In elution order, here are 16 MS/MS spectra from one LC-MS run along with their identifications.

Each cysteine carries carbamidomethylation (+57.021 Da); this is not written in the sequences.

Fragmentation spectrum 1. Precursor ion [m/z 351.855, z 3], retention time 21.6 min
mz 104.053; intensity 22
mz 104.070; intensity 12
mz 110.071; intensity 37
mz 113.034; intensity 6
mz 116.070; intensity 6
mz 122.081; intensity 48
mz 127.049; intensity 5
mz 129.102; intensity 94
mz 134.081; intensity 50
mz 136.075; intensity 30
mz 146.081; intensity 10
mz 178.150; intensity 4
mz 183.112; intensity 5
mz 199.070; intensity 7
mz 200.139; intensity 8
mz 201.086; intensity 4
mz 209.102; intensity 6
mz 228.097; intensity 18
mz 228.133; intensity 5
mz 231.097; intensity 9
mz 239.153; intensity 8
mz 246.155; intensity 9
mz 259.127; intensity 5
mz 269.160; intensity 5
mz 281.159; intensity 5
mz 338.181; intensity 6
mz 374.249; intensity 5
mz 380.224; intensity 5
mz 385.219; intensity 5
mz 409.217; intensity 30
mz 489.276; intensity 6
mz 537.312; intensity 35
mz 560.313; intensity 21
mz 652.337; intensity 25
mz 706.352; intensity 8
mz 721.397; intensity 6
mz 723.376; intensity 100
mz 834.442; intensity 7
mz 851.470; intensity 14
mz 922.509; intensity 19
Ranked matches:
- MAKADKARY - firm, 99%
Theoretical neutral mass: 1052.5437 Da | Explained intensity: 44% | Backbone bonds with an ion: 7 of 8
Peak assignments: y2 at 338.181 | y3 at 409.217 | y4 at 537.312 | y4++ at 269.160 | y5 at 652.337 | y6 at 723.376 | y7 at 851.470 | y8 at 922.509 | b5++ at 259.127 | y6-NH3 at 706.352 | y7-NH3 at 834.442 | int AK at 200.139 | imm M at 104.053 | imm Y at 136.075

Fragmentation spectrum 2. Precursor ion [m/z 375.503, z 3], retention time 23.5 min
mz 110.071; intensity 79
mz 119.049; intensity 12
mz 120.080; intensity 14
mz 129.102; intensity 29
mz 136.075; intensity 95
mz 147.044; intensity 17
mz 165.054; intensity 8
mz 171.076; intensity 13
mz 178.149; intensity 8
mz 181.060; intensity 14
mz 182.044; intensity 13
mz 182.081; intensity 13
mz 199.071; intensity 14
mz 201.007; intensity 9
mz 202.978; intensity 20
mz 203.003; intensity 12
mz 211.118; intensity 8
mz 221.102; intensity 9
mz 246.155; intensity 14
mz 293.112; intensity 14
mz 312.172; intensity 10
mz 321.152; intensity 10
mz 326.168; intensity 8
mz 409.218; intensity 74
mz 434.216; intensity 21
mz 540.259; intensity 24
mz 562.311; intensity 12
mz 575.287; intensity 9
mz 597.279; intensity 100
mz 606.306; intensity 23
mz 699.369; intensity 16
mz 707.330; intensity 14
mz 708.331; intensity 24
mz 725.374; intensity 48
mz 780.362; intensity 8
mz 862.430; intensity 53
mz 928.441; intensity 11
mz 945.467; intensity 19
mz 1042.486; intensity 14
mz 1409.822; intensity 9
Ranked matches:
- DM[Oxidation]HKGMARY - firm, 99%
Theoretical neutral mass: 1123.4903 Da | Explained intensity: 57% | Backbone bonds with an ion: 6 of 8
Peak assignments: y1 at 182.081 | y3 at 409.218 | y4 at 540.259 | y5 at 597.279 | y6 at 725.374 | y7 at 862.430 | y2-NH3 at 321.152 | y8-CH4SO at 945.467 | b2-CH4SO at 199.071 | imm H at 110.071 | imm Y at 136.075

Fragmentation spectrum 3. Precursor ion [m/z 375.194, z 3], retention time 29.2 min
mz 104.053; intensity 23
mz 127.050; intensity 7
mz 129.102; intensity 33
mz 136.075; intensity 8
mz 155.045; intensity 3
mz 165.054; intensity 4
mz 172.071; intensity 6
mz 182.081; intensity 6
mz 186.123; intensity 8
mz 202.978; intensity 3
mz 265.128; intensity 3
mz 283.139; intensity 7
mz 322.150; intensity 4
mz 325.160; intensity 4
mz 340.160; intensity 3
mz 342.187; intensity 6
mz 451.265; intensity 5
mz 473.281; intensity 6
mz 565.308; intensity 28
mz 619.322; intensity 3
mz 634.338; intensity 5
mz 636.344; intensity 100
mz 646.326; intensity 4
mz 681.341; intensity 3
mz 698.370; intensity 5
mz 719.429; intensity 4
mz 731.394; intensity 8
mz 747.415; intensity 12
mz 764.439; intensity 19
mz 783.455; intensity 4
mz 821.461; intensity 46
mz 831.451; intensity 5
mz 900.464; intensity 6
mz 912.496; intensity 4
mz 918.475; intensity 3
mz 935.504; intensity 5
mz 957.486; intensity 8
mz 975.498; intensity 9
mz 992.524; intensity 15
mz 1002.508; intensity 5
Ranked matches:
- MGNGKANRLY - firm, 99%
Theoretical neutral mass: 1122.5604 Da | Explained intensity: 69% | Backbone bonds with an ion: 8 of 9
Peak assignments: y1 at 182.081 | y3 at 451.265 | y4 at 565.308 | y5 at 636.344 | y6 at 764.439 | y7 at 821.461 | y8 at 935.504 | y9 at 992.524 | y5-NH3 at 619.322 | y6-NH3 at 747.415 | y8-NH3 at 918.475 | y9-NH3 at 975.498 | int GN at 172.071 | int GK at 186.123 | int ANR at 342.187 | imm M at 104.053 | imm Y at 136.075

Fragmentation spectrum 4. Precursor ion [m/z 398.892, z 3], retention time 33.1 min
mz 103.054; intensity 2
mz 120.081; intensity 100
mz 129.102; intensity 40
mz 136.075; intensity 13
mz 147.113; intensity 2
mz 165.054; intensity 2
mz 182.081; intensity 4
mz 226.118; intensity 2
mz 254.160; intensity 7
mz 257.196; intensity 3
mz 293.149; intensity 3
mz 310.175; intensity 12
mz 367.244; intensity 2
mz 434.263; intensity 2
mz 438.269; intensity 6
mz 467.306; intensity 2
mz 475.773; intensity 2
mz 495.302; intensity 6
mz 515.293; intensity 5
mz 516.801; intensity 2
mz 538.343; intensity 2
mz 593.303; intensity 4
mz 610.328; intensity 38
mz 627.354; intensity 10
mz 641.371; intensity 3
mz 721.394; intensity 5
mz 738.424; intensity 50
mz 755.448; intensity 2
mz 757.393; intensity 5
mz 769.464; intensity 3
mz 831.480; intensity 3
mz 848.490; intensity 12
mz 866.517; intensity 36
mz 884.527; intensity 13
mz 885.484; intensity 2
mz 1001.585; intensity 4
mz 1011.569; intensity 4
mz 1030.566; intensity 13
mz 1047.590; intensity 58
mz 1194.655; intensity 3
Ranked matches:
- FPRLQDKKY - firm, 99%
Theoretical neutral mass: 1193.6557 Da | Explained intensity: 68% | Backbone bonds with an ion: 5 of 8
Peak assignments: y1 at 182.081 | y2 at 310.175 | y3 at 438.269 | y7++ at 475.773 | y8 at 1047.590 | b6 at 757.393 | b7 at 885.484 | y2-NH3 at 293.149 | y8-NH3 at 1030.566 | y8-H2O++ at 515.293 | p at 1194.655 | int PR at 254.160 | int KK at 257.196 | int PRL at 367.244 | int PRLQ at 495.302 | int PRLQD at 610.328 | int PRLQDK at 738.424 | imm F at 120.081 | imm Y at 136.075

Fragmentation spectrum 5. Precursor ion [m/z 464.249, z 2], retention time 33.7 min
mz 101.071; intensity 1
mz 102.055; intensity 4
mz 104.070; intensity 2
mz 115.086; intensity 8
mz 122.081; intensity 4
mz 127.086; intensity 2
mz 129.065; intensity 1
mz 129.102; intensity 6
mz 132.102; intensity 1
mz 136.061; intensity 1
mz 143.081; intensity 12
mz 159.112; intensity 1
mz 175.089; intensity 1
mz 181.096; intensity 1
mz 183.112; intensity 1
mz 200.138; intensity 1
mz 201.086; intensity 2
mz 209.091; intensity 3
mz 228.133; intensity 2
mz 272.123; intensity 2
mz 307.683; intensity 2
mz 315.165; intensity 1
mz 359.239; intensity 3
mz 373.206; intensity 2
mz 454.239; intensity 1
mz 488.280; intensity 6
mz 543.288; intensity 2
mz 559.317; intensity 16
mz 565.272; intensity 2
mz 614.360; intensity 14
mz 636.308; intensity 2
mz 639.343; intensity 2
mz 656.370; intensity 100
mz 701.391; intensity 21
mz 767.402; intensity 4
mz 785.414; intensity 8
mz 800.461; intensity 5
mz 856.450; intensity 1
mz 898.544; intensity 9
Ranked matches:
- AAEPAERAL - firm, 99%
Theoretical neutral mass: 926.4821 Da | Explained intensity: 66% | Backbone bonds with an ion: 7 of 8
Peak assignments: y1 at 132.102 | y3 at 359.239 | y4 at 488.280 | y5 at 559.317 | y6 at 656.370 | y7 at 785.414 | y8 at 856.450 | b2 at 143.081 | b3 at 272.123 | y6-NH3 at 639.343 | y7-H2O at 767.402 | a2 at 115.086 | int AE at 201.086 | int PAER at 454.239 | imm E at 102.055
Probably co-isolated: GAVSPRQTL [z=2] - b2 at 129.065 | b3 at 228.133 | b4 at 315.165 | y5 at 614.360 | y6 at 701.391 | y7 at 800.461

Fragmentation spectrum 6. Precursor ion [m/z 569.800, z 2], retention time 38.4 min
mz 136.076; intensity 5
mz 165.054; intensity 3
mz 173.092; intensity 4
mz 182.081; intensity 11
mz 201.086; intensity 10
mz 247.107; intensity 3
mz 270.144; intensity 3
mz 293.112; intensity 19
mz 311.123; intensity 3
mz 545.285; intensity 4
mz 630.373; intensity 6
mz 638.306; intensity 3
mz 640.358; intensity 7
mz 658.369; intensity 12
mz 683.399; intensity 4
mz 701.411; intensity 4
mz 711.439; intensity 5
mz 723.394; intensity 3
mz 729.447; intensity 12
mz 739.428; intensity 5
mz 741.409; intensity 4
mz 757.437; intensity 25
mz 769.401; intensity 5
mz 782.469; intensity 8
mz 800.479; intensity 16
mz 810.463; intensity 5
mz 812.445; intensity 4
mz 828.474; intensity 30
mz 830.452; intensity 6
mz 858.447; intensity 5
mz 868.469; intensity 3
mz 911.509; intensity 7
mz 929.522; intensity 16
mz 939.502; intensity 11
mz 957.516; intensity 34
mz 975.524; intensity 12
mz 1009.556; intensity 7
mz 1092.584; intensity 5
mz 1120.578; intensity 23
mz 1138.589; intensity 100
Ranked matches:
- EMRKIVAEY - firm, 99%
Theoretical neutral mass: 1137.5852 Da | Explained intensity: 73% | Backbone bonds with an ion: 6 of 8
Peak assignments: y1 at 182.081 | y2 at 311.123 | y8 at 1009.556 | b4 at 545.285 | b5 at 658.369 | b6 at 757.437 | b7 at 828.474 | b8 at 957.516 | y2-H2O at 293.112 | b5-H2O at 640.358 | b6-H2O at 739.428 | b7-H2O at 810.463 | b8-H2O at 939.502 | a5 at 630.373 | a6 at 729.447 | a7 at 800.479 | a8 at 929.522 | p at 1138.589 | imm Y at 136.076

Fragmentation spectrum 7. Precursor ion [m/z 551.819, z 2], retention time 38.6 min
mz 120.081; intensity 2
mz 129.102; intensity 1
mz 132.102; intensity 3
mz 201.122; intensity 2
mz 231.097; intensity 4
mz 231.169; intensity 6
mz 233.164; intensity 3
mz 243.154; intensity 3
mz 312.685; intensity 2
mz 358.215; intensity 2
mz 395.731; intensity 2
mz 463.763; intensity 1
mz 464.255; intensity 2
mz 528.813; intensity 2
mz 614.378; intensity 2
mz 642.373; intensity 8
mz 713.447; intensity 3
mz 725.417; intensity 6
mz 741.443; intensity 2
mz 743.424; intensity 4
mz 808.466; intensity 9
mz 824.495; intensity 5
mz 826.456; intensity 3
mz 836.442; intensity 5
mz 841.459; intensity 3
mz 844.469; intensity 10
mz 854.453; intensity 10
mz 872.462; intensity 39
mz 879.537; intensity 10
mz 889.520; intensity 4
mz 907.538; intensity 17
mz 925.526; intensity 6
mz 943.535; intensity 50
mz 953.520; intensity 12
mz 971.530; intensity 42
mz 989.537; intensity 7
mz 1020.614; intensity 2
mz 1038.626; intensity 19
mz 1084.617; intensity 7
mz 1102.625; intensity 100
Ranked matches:
- M[Oxidation]PRKITEVL - firm, 99%
Theoretical neutral mass: 1101.6216 Da | Explained intensity: 76% | Backbone bonds with an ion: 4 of 8
Peak assignments: y1 at 132.102 | y2 at 231.169 | b5 at 642.373 | b6 at 743.424 | b7 at 872.462 | b8 at 971.530 | b5-H2O++ at 312.685 | b6-H2O at 725.417 | b7-CH4SO at 808.466 | b7-H2O at 854.453 | b8-CH4SO at 907.538 | b8-H2O at 953.520 | a5 at 614.378 | a7 at 844.469 | a8 at 943.535 | p at 1102.625

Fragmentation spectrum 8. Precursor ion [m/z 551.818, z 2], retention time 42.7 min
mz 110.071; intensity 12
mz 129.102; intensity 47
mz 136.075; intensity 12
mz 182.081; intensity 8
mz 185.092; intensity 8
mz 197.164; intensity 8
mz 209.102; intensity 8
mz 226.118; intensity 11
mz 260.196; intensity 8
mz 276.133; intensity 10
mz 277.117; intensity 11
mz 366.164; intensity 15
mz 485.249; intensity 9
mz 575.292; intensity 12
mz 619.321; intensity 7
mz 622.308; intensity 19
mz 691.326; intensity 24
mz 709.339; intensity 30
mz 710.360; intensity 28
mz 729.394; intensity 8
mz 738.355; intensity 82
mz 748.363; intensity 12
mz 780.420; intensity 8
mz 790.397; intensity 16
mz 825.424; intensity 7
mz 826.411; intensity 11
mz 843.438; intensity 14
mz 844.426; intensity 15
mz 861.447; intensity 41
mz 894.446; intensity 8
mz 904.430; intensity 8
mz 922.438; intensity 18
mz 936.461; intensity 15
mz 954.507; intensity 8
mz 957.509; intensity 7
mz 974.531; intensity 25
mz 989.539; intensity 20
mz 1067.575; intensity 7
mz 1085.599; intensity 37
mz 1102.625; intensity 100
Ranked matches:
- KLLENMNKL - firm, 99%
Theoretical neutral mass: 1101.6216 Da | Explained intensity: 35% | Backbone bonds with an ion: 6 of 8
Peak assignments: y2 at 260.196 | y5 at 619.321 | y6 at 748.363 | y7 at 861.447 | y8 at 974.531 | b6 at 729.394 | b7 at 843.438 | y7-NH3 at 844.426 | y8-NH3 at 957.509 | b7-H2O at 825.424 | b7-NH3 at 826.411 | b8-NH3 at 954.507 | p at 1102.625

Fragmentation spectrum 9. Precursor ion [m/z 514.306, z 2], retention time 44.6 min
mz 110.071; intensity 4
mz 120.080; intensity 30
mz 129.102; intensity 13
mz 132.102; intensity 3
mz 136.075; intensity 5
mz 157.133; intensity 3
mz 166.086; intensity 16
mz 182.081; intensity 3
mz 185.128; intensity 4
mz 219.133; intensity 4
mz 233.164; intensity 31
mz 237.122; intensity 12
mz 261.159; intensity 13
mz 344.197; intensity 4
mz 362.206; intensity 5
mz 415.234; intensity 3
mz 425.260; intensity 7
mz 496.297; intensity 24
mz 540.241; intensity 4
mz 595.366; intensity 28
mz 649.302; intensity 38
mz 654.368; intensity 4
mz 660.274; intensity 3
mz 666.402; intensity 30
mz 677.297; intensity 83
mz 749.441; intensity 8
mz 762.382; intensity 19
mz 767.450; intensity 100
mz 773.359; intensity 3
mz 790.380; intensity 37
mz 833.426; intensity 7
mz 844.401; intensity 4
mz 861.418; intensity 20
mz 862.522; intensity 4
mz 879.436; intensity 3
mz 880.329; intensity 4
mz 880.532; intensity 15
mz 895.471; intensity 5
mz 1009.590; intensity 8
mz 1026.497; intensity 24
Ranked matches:
- FLTAVAHRL - firm, 99%
Theoretical neutral mass: 1026.5974 Da | Explained intensity: 49% | Backbone bonds with an ion: 7 of 8
Peak assignments: y1 at 132.102 | y3 at 425.260 | y4 at 496.297 | y5 at 595.366 | y6 at 666.402 | y7 at 767.450 | y8 at 880.532 | b2 at 261.159 | b3 at 362.206 | y7-H2O at 749.441 | y8-H2O at 862.522 | b3-H2O at 344.197 | b4-H2O at 415.234 | a2 at 233.164 | imm H at 110.071 | imm F at 120.080

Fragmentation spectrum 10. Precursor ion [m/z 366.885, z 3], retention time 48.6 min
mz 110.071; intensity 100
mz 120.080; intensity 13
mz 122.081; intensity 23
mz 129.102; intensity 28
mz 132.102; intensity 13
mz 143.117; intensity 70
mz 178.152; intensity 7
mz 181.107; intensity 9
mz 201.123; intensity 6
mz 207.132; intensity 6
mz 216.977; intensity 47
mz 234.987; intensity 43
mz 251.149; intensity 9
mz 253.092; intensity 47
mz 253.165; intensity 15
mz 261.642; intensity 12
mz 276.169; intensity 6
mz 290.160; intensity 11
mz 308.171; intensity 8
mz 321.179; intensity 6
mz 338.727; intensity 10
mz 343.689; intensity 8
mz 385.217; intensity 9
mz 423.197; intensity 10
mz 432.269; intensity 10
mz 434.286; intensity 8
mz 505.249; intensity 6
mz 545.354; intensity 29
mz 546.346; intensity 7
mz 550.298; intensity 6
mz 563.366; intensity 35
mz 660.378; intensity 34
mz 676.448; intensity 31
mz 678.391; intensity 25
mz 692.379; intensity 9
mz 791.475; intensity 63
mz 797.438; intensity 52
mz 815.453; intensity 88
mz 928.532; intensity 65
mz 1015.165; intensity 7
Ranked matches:
- GLHDLRFKI - firm, 99%
Theoretical neutral mass: 1097.6346 Da | Explained intensity: 55% | Backbone bonds with an ion: 6 of 8
Peak assignments: y1 at 132.102 | y4 at 563.366 | y5 at 676.448 | y5++ at 338.727 | y6 at 791.475 | y7 at 928.532 | b3 at 308.171 | b4 at 423.197 | b6 at 692.379 | y4-H2O at 545.354 | b3-H2O at 290.160 | a2 at 143.117 | int LH at 251.149 | int HD at 253.092 | int FK at 276.169 | int DLR at 385.217 | int RFK at 432.269 | imm H at 110.071 | imm F at 120.080

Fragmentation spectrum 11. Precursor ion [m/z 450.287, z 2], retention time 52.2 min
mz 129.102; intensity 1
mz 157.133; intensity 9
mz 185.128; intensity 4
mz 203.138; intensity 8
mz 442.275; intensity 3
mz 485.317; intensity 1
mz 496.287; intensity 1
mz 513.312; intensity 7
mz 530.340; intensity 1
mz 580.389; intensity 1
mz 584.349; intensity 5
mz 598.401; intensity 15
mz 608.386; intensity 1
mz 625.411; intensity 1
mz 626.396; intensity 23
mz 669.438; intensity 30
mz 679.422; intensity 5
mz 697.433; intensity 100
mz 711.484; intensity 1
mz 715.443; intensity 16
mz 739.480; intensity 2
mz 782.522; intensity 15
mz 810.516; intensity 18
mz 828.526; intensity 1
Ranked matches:
- ALTRALALA - firm, 99%
Theoretical neutral mass: 898.5600 Da | Explained intensity: 95% | Backbone bonds with an ion: 7 of 8
Peak assignments: y2 at 203.138 | y7 at 715.443 | y8 at 828.526 | b2 at 185.128 | b4 at 442.275 | b5 at 513.312 | b6 at 626.396 | b7 at 697.433 | b8 at 810.516 | b5-NH3 at 496.287 | b6-H2O at 608.386 | b7-H2O at 679.422 | a2 at 157.133 | a5 at 485.317 | a6 at 598.401 | a7 at 669.438 | a8 at 782.522

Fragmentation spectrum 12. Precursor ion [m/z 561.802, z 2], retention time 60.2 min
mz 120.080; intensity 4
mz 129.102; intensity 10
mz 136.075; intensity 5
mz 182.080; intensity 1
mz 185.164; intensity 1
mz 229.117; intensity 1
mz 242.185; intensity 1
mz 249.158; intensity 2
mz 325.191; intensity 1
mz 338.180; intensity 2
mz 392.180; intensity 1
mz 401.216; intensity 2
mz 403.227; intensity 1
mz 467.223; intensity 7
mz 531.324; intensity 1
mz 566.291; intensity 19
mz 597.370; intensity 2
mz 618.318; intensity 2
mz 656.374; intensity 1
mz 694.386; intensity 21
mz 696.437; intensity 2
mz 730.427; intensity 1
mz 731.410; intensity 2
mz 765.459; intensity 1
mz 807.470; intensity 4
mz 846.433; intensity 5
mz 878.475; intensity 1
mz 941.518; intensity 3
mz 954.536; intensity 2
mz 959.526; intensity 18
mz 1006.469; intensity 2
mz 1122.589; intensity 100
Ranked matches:
- [Gln->pyro-Glu]-QGFLKVERY - firm, 99%
Theoretical neutral mass: 1121.5869 Da | Explained intensity: 74% | Backbone bonds with an ion: 7 of 8
Peak assignments: y1 at 182.080 | y2 at 338.180 | y3 at 467.223 | y4 at 566.291 | y5 at 694.386 | y6 at 807.470 | y7 at 954.536 | b6 at 656.374 | b8 at 941.518 | p at 1122.589 | imm F at 120.080 | imm Y at 136.075

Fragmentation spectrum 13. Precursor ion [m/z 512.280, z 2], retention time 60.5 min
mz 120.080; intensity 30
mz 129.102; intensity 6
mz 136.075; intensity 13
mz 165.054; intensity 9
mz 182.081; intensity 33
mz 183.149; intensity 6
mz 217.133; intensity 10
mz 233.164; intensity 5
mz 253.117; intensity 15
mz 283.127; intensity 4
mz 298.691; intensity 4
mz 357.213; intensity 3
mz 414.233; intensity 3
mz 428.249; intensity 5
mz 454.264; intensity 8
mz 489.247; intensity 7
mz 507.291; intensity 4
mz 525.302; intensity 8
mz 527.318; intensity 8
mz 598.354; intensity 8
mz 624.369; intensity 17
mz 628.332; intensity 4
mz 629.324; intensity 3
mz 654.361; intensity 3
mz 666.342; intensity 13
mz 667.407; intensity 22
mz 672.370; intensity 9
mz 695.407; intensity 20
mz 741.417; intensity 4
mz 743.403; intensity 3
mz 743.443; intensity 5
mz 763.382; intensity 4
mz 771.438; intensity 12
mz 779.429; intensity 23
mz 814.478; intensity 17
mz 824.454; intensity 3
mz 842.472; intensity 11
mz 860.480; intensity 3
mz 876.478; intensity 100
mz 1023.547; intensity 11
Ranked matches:
- FPLDKAVAY - firm, 99%
Theoretical neutral mass: 1022.5437 Da | Explained intensity: 73% | Backbone bonds with an ion: 6 of 8
Peak assignments: y1 at 182.081 | y2 at 253.117 | y6 at 666.342 | y7 at 779.429 | y8 at 876.478 | b6 at 672.370 | b7 at 771.438 | b8 at 842.472 | b6-H2O at 654.361 | a2 at 217.133 | a7 at 743.443 | a8 at 814.478 | p at 1023.547 | int LDK at 357.213 | int DKAV at 414.233 | int LDKA at 428.249 | int PLDK at 454.264 | int PLDKA at 525.302 | int PLDKAV at 624.369 | imm F at 120.080 | imm Y at 136.075

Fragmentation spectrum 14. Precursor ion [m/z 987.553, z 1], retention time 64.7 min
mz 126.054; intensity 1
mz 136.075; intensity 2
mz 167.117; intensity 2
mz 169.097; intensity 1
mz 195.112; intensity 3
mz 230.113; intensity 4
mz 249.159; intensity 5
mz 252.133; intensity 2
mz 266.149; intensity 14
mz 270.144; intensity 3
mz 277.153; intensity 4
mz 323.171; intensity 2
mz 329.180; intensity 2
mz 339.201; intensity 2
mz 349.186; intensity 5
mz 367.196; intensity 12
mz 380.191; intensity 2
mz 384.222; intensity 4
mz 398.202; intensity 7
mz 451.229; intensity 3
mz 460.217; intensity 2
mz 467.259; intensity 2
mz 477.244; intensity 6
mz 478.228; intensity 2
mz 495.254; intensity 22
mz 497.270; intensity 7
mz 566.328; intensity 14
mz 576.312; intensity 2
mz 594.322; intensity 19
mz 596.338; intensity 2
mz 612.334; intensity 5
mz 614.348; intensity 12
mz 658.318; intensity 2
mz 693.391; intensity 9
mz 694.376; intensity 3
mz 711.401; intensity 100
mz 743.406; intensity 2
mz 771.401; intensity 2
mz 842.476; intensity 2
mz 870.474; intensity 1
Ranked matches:
- YLPPATQVV - firm, 99%
Theoretical neutral mass: 986.5437 Da | Explained intensity: 81% | Backbone bonds with an ion: 4 of 8
Peak assignments: y6 at 614.348 | y7 at 711.401 | b2 at 277.153 | b7 at 771.401 | b8 at 870.474 | y6-H2O at 596.338 | y7-H2O at 693.391 | y7-NH3 at 694.376 | a2 at 249.159 | a7 at 743.406 | a8 at 842.476 | int PP-CO at 167.117 | int PA at 169.097 | int PP at 195.112 | int TQ at 230.113 | int PAT-H2O at 252.133 | int PPA at 266.149 | int PAT at 270.144 | int TQV at 329.180 | int PPAT at 367.196 | int PATQ at 398.202 | int PPATQ at 495.254 | int PATQV at 497.270 | int PPATQV at 594.322 | imm Y at 136.075

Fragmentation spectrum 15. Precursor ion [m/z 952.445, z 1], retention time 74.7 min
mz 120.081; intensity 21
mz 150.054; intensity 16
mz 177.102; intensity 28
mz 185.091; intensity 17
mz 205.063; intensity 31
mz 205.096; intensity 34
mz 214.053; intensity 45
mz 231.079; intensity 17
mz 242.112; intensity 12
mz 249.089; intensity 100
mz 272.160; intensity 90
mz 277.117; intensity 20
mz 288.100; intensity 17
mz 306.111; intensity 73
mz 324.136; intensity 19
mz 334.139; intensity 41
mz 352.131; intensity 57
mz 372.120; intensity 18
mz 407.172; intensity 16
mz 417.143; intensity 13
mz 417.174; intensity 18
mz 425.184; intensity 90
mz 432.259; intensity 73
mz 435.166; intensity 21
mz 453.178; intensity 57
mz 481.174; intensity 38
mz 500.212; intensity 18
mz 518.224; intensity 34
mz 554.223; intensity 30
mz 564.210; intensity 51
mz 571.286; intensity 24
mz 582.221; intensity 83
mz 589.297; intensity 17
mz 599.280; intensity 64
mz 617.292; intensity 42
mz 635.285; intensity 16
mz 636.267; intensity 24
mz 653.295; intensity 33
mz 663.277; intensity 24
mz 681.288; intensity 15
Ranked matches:
- TM[Oxidation]GFEVPGV - firm, 99%
Theoretical neutral mass: 951.4372 Da | Explained intensity: 64% | Backbone bonds with an ion: 5 of 8
Peak assignments: y3 at 272.160 | b2 at 249.089 | b3 at 306.111 | b4 at 453.178 | b5 at 582.221 | b6 at 681.288 | b2-CH4SO at 185.091 | b3-CH4SO at 242.112 | b4-H2O at 435.166 | b5-CH4SO at 518.224 | b5-H2O at 564.210 | b6-CH4SO at 617.292 | b6-H2O at 663.277 | a4 at 425.184 | a5 at 554.223 | a6 at 653.295 | int GFE at 334.139 | int M[Oxidation]GF at 352.131 | int M[Oxidation]GFE at 481.174 | imm F at 120.081

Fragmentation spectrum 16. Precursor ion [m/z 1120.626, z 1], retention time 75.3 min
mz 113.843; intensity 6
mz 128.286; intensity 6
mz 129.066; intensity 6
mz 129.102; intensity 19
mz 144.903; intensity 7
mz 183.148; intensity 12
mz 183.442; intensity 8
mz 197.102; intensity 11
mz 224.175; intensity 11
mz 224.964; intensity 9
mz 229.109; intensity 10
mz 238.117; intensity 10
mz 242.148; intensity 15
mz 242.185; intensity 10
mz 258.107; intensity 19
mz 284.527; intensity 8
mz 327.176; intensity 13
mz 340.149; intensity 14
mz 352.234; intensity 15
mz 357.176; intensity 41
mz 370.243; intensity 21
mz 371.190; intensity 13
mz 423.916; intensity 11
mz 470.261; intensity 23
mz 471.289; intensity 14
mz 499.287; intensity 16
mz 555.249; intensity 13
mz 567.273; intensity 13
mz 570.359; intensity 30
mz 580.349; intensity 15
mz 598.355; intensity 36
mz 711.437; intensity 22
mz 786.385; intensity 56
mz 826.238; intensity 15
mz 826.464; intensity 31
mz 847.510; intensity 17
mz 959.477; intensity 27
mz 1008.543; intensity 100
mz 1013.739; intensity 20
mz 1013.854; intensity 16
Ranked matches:
- KLQEVLDYL - firm, 99%
Theoretical neutral mass: 1119.6176 Da | Explained intensity: 26% | Backbone bonds with an ion: 6 of 8
Peak assignments: b2 at 242.185 | b3 at 370.243 | b4 at 499.287 | b5 at 598.355 | b6 at 711.437 | b7 at 826.464 | b5-H2O at 580.349 | a4 at 471.289 | a5 at 570.359

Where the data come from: Conditions of this sample: organism: Homo sapiens infected with Mycobacterium bovis BCG; strain: THP-1; material: macrophage-like cells (PMA-differentiated); treatment: infection with BCG-GFP; extract: HLA class I-bound peptides (W6/32 immunoprecipitation); fraction: pooled odd HPLC fractions. Protease digestion: not performed. Instrument of acquisition: Orbitrap Fusion Lumos.